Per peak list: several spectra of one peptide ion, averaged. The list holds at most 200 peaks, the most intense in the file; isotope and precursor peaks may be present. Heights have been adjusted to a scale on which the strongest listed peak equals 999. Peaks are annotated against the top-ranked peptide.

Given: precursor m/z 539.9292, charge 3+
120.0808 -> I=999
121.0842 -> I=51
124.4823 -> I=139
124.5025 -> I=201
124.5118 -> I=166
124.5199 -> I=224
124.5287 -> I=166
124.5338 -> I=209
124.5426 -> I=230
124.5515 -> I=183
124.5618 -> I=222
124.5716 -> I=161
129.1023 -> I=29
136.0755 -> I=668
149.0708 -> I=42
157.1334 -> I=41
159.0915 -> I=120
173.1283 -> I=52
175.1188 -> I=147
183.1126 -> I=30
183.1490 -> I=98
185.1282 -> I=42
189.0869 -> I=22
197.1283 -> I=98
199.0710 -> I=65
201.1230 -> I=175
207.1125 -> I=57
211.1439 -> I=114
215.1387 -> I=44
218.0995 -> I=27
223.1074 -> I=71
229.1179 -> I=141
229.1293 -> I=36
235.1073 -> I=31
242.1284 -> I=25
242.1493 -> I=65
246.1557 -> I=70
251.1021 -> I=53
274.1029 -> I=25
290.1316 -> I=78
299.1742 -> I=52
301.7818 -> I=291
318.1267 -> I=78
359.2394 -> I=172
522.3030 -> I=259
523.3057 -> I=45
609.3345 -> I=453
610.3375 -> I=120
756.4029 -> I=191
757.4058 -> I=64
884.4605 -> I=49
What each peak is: 175.1188 -> y1, 246.1557 -> y2, 359.2394 -> y3, 522.3030 -> y4, 609.3345 -> y5, 756.4029 -> y6, 884.4605 -> y8, 318.1267 -> b2, 229.1293 -> y2-NH3, 290.1316 -> a2, 157.1334 -> internal LA-CO, 173.1283 -> internal VT-CO, 183.1126 -> internal VT-H2O, 185.1282 -> internal LA, 189.0869 -> internal TS, 201.1230 -> internal VT, 207.1125 -> internal FS-CO, 223.1074 -> internal SY-CO, 235.1073 -> internal FS, 251.1021 -> internal SY, 274.1029 -> internal SEG, 120.0808 -> imm(F), 136.0755 -> imm(Y), 159.0915 -> imm(W), 121.0842 -> imm(F) M+1, 523.3057 -> y4 M+1, 610.3375 -> y5 M+1, 757.4058 -> y6 M+1
Sequence: WMVTSEGAFSYLAR (confidence 99%)
Modifications: none | Elemental formula: C74H108N18O21S | Intensity explained: 58% | Order not shown by the fragments: W1-M2, V3-E6, G7-A8

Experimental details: Sample species: Escherichia coli. Tandem mass spectra were obtained by HCD.